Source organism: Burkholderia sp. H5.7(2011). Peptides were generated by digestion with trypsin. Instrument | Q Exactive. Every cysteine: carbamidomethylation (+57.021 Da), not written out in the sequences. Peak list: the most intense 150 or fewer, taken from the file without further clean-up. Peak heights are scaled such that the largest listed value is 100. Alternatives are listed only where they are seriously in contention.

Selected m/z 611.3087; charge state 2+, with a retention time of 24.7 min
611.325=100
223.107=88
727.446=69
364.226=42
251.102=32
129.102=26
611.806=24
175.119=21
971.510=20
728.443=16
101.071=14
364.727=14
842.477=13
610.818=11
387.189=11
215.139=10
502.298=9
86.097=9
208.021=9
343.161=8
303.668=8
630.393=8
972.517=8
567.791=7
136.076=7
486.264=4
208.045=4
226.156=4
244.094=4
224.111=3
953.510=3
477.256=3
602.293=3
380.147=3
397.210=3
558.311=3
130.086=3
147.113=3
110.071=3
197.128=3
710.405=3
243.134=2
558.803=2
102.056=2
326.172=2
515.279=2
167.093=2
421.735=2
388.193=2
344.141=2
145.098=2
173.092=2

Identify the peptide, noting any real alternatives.
SYEDPKEVVR 0.99

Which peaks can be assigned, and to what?
y1+ = 175.119, y4+ = 502.298, y5+ = 630.393, y6+ = 727.446, y6++ = 364.226, y7+ = 842.477, y7++ = 421.735, y8+ = 971.510, y8++ = 486.264, y9++ = 567.791, b2+ = 251.102, b3+ = 380.147, y6-NH3+ = 710.405, y8-H2O+ = 953.510, y8-H2O++ = 477.256, a2+ = 223.107, precursor-H2O++ = 602.293, PK internal = 226.156, Imm-E = 102.056, Imm-Y = 136.076, a2+ M+1 = 224.111, y6++ M+1 = 364.727, y6+ M+1 = 728.443, y8+ M+1 = 972.517